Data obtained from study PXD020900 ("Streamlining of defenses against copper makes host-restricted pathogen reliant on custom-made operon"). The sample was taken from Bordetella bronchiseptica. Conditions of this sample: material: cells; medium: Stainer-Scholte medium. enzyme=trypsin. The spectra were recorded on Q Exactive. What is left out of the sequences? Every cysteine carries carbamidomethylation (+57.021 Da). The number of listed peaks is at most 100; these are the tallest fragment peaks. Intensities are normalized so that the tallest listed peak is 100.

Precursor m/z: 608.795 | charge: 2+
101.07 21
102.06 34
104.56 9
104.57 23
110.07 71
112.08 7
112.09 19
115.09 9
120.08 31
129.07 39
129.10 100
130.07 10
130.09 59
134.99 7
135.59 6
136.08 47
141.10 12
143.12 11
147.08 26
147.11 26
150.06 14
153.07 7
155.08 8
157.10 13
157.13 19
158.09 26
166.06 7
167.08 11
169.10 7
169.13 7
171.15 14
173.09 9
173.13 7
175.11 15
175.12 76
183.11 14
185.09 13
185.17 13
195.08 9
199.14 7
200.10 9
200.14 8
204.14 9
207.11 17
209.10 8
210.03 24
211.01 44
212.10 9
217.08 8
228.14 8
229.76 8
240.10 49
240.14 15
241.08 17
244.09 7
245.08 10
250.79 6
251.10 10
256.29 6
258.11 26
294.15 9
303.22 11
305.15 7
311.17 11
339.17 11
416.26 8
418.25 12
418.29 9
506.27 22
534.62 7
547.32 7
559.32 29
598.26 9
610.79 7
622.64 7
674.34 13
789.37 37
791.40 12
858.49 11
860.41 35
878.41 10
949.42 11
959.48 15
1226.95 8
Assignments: immonium Q = 101.07; a1+ = 102.06; immonium R-NH3 = 112.09; y1-NH3+ = 158.09; y1+ = 175.12; b2-H2O+ = 240.10; b2-NH3+ = 241.08; b2+ = 258.11; b3-H2O+ = 339.17; y5+ = 559.32; y6+ = 674.34; y7+ = 789.37; y8+ = 860.41; y9+ = 959.48
Peptide candidates:
- EQVADDAELAR [99%]
PTMs: none
Molecular formula: C49H81N15O21
Matched intensity: 28%
Bonds covered: 6 of 10
Measured neutral mass: 1215.575 Da
Order taken from the database: E1-Q2, A7-A10